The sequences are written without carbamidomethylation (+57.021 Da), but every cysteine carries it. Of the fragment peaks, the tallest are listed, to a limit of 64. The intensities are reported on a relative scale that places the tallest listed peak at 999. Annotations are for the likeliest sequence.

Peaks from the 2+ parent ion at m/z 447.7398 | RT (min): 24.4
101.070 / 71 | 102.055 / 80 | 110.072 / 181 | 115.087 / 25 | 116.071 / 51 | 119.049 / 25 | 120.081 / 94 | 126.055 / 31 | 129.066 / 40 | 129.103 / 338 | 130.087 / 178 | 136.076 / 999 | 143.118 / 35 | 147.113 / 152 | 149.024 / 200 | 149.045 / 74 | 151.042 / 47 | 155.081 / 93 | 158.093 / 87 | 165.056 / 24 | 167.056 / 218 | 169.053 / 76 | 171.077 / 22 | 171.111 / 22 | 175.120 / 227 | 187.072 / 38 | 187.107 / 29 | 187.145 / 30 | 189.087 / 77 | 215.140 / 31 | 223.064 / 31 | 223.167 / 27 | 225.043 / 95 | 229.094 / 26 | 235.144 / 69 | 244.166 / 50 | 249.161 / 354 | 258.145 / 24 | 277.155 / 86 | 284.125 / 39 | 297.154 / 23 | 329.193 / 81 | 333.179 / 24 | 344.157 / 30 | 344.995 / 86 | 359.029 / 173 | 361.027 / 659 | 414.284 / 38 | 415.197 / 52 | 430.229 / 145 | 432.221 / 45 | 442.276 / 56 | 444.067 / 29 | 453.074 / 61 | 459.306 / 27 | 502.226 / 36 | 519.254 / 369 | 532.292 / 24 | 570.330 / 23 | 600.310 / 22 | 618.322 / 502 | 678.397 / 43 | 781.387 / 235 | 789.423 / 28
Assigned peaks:
y1: 175.120
y4: 432.221
y5: 519.254
y6: 618.322
y7: 781.387
b2: 277.155
y1-17: 158.093
y3-17: 344.157
y4-17: 415.197
y5-17: 502.226
y6-18: 600.310
a2: 249.161
internal AG-28: 101.070
internal AG: 129.066
internal GE: 187.072
internal VS: 187.107
internal VSA: 258.145
E immonium: 102.055
Y immonium: 136.076
ID: IYVSAGER (99%)
PTMs: none | Molecular formula: C39H63N11O13 | Monoisotopic mass: 893.4607 Da | Error: +4.9 ppm | Bond coverage: 5 of 7 | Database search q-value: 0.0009 | Precursor neutral mass: 893.465 Da | Residues the ladder does not order: A5-E7

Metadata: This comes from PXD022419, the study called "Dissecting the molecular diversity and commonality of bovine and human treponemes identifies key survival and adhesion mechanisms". Proteolysis: trypsin. The peptides were measured on Q Exactive.